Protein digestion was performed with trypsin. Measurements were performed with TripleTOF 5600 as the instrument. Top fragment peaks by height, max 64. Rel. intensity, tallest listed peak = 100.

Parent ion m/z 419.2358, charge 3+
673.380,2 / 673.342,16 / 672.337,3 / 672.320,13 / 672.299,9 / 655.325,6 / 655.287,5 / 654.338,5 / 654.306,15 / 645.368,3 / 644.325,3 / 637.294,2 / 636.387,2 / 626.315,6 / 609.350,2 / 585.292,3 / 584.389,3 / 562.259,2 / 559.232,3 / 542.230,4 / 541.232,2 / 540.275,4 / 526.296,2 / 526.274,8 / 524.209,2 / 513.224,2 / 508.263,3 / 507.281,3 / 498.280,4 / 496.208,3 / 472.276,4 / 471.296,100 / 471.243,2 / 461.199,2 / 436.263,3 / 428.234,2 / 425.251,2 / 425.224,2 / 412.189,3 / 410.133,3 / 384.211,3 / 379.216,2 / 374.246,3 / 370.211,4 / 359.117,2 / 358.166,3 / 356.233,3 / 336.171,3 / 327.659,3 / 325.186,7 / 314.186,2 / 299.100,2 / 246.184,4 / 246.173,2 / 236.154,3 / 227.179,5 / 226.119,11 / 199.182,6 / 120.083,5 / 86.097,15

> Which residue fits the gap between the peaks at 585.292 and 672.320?
Spacing 87.028 -> serine (S), residue mass 87.032.

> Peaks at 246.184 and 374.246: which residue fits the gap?
For a gap of 128.062, the match is glutamine (Q), with residue mass 128.059.

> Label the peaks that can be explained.
246.184  y2 +VK
374.246  y3 +Q
471.296  y4 +P
236.154  y4 2+
584.389  y5 +I
227.179  b2 +IL
471.243  b4 +ED
585.292  b5 +N
672.320  b6 +S
356.233  y3-H2O
654.306  b6-H2O
655.287  b6-NH3
199.182  a2
226.119  PQ internal
358.166  LED internal
86.097  Imm-L/I

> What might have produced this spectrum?
- ILEDNSIPQVK | very strong

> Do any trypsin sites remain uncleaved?
None.

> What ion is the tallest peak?
At m/z 471.296: y4, corresponding to the last 4 residues (PQVK), charge 1+.

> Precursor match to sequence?
Computed m/z 419.2346, giving +2.9 ppm error.